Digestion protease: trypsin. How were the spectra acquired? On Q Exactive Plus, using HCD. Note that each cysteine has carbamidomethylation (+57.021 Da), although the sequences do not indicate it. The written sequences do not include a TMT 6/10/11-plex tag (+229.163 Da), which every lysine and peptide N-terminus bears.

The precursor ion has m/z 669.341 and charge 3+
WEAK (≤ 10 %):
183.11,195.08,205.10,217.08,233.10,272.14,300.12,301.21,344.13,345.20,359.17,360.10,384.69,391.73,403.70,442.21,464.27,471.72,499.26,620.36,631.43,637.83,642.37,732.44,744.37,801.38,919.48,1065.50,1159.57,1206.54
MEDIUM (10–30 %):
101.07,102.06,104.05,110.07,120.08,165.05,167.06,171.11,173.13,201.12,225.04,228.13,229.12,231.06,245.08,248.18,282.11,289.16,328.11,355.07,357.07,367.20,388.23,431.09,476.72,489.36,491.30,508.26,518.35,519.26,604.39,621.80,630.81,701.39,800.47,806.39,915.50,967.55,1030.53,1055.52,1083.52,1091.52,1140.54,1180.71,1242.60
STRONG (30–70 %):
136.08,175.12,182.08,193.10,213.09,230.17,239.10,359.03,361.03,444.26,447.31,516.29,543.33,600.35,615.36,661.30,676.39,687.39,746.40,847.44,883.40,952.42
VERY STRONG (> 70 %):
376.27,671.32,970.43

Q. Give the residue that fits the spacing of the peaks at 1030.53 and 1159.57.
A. The gap is 129.04, which matches glutamate (E), residue mass 129.04.

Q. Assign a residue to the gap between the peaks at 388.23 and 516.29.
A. With a residue mass of 128.06, glutamine (Q) matches the gap of 128.06.

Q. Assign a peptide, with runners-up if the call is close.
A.
#1 DVVGSLDDETMVQVNR [0.99]

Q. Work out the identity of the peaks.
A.
* 101.07 = imm. Q
* 102.06 = imm. E
* 104.05 = imm. M
* 175.12 = y_1
* 230.17 = tag ion
* 272.14 = y_2-NH3
* 289.16 = y_2
* 345.20 = b_1
* 359.17 = MVQ internal
* 360.10 = DDE internal
* 388.23 = y_3
* 444.26 = b_2
* 499.26 = y_4-NH3
* 516.29 = y_4
* 543.33 = b_3
* 600.35 = b_4
* 615.36 = y_5
* 687.39 = b_5
* 746.40 = y_6
* 800.47 = b_6
* 847.44 = y_7
* 915.50 = b_7
* 1030.53 = b_8
* 1091.52 = y_9
* 1159.57 = b_9
* 1206.54 = y_10
* 1242.60 = b_10-H2O

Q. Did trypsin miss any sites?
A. It has none.

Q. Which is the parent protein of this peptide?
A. Type II toxin-antitoxin system PemK/MazF family toxin (E8L03_11135, A0ABX6NHC3), residues 84 to 99; the same sequence is also encoded elsewhere (other genes: 1).

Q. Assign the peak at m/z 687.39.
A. The ion at m/z 687.39 is b_5, corresponding to the first 5 residues (DVVGS), charge 1+.